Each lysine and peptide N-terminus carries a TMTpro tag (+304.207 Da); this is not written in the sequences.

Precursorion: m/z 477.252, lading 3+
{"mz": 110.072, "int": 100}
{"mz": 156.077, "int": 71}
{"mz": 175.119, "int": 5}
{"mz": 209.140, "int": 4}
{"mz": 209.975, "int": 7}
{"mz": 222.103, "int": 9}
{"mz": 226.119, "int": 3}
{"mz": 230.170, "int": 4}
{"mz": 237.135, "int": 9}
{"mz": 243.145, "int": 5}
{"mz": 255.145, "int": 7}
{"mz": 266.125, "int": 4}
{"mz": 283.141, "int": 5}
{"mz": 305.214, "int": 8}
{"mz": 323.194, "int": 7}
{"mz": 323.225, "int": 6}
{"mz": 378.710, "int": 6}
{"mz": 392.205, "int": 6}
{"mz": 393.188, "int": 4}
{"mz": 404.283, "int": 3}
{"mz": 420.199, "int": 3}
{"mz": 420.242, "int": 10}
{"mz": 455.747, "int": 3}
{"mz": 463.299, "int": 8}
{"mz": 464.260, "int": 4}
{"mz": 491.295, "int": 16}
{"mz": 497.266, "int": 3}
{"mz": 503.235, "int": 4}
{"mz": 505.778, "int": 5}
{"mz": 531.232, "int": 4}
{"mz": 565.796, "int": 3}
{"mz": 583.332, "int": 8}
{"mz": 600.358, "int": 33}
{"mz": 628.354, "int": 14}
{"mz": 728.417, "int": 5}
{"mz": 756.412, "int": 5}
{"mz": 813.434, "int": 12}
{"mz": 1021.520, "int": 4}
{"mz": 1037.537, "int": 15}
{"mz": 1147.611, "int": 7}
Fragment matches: 156.08 y1 +H, 255.15 y2 +V, 392.21 y3 +H, 491.30 b1 +W, 628.35 b2 +H, 756.41 b3 +Q, 378.71 b3++, 813.43 b4 +G, 455.75 b5++ +P, 237.14 y2-H2O, 503.24 y4-NH3, 393.19 y7-NH3++, 1021.52 b6-NH3, 463.30 a1, 600.36 a2, 728.42 a3, 226.12 internal PQ, 266.13 internal HQ, 283.14 internal QGP, 420.20 internal HQGP, 110.07 Imm-H, 305.21 tag ion
ID: WHQGPQHVH 99%
Theoretical neutral mass: 1428.7336 Da; Share of listed intensity explained: 75%; Backbone bonds with an ion: 8 of 8; Species: Homo sapiens; Precursor neutral mass: 1428.734 Da; Residues whose order the peaks leave open: none

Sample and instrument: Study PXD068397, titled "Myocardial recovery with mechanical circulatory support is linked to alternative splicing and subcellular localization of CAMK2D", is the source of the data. Origin (species): Homo sapiens. The protease used was trypsin. Spectra from Q Exactive HF-X. Peaks come from MaxQuant's processed lists, in which most multiply charged fragments are given as 1+.